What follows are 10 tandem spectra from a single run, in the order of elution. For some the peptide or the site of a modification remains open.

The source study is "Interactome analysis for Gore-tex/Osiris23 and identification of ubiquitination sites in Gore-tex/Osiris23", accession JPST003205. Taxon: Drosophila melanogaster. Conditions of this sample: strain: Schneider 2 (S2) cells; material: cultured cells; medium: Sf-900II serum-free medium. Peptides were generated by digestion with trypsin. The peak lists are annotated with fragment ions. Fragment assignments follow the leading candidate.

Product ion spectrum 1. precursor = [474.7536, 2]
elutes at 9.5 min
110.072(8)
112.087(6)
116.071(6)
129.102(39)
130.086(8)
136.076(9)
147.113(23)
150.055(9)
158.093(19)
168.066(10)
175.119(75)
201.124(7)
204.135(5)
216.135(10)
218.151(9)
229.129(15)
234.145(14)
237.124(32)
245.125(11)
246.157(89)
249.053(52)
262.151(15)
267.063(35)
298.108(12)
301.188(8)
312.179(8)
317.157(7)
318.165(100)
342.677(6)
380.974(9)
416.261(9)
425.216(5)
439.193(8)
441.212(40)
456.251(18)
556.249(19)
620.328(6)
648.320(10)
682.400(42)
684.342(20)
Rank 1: unidentified

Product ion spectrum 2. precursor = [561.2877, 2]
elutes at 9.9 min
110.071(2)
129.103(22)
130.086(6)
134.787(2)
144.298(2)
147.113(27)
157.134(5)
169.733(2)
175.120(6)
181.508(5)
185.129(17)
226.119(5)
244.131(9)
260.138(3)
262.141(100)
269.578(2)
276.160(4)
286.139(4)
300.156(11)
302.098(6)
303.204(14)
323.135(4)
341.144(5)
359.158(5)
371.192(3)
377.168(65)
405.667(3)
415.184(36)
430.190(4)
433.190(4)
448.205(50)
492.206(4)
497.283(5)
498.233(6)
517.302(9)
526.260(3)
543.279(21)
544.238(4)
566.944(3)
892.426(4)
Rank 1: none found

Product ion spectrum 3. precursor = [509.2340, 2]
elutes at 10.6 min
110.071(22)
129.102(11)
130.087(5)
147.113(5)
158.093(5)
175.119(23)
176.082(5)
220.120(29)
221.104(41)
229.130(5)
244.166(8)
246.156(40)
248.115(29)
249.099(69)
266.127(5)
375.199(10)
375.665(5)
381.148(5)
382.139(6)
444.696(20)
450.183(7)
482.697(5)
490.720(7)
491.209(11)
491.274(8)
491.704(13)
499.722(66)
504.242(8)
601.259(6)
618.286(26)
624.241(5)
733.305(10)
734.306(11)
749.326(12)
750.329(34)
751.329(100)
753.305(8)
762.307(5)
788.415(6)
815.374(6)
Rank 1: none found

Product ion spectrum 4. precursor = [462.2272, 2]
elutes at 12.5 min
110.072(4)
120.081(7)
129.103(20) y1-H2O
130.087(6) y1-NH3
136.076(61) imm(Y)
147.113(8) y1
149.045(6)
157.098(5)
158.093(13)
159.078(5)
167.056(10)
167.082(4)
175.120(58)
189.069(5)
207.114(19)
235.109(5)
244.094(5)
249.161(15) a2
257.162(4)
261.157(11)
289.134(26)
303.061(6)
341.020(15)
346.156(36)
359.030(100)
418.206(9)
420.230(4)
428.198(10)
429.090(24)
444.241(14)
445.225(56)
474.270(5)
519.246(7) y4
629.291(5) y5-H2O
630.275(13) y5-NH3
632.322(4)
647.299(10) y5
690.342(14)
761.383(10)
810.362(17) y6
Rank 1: IYQDQEK (very likely)
Monoisotopic mass: 922.4396 Da; Matched intensity: 25%; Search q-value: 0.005; Order taken from the database: D4-E6

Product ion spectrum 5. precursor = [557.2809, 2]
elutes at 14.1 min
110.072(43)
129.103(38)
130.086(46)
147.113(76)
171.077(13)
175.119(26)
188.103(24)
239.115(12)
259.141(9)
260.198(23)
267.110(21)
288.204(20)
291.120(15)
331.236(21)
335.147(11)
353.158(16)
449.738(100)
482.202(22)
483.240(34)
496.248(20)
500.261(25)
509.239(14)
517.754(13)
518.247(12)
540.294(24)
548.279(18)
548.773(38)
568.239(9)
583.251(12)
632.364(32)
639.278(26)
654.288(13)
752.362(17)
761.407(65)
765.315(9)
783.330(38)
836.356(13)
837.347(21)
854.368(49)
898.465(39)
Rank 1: no peptide assigned

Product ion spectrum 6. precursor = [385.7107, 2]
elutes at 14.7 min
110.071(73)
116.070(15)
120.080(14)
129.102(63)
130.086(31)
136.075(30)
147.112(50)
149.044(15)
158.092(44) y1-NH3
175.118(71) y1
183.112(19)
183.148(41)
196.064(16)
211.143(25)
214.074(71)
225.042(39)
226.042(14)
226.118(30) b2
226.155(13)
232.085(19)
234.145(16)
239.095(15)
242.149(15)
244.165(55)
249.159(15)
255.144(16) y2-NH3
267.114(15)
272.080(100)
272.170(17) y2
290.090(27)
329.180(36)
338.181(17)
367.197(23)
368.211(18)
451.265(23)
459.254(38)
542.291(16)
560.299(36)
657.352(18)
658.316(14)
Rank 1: QPSVSPR (long shot)

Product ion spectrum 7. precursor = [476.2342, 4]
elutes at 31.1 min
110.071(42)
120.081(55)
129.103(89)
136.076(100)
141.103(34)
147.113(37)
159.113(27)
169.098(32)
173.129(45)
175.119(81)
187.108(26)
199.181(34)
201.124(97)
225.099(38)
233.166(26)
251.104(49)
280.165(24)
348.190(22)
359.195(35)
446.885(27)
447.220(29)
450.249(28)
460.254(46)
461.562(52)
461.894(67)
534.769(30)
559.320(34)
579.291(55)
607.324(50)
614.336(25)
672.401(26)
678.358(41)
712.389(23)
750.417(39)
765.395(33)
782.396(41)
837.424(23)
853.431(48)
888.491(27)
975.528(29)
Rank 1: no confident match

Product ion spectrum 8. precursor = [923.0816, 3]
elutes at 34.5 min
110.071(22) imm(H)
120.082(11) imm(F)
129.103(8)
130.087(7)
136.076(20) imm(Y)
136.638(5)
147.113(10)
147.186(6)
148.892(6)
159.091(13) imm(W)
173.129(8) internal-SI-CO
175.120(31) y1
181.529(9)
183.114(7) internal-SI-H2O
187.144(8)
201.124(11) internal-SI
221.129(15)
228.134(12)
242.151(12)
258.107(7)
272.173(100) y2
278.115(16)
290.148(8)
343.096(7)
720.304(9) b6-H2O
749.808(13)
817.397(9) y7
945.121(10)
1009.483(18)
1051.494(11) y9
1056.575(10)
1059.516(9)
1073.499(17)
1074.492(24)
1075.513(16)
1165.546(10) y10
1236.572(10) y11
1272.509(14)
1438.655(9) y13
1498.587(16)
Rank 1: HNDDKQYIWESDANSFSITEDPR (very likely)
Monoisotopic mass: 2766.2158 Da; Matched intensity: 50%; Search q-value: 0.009; Order taken from the database: H1-E10, S11-D12, S15-F16, S17-D21

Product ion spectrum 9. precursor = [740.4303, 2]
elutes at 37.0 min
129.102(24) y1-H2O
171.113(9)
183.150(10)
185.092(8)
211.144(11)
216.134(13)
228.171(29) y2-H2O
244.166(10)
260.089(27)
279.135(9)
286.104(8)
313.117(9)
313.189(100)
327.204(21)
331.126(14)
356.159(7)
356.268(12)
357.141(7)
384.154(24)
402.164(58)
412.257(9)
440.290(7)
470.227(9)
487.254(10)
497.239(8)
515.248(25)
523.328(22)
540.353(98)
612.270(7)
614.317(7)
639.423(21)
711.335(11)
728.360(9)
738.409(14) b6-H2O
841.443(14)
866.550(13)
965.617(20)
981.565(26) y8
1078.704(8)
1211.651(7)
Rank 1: KLQEEKHDILVK (toss-up)

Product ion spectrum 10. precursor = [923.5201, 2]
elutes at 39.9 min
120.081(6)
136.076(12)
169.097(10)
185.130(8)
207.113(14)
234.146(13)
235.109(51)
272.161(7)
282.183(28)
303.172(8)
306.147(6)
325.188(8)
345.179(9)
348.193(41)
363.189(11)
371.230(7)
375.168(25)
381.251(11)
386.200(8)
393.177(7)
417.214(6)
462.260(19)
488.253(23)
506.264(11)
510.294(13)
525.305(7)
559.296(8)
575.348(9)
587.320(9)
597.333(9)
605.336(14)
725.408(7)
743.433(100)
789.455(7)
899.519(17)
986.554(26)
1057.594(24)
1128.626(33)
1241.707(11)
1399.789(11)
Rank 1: no confident match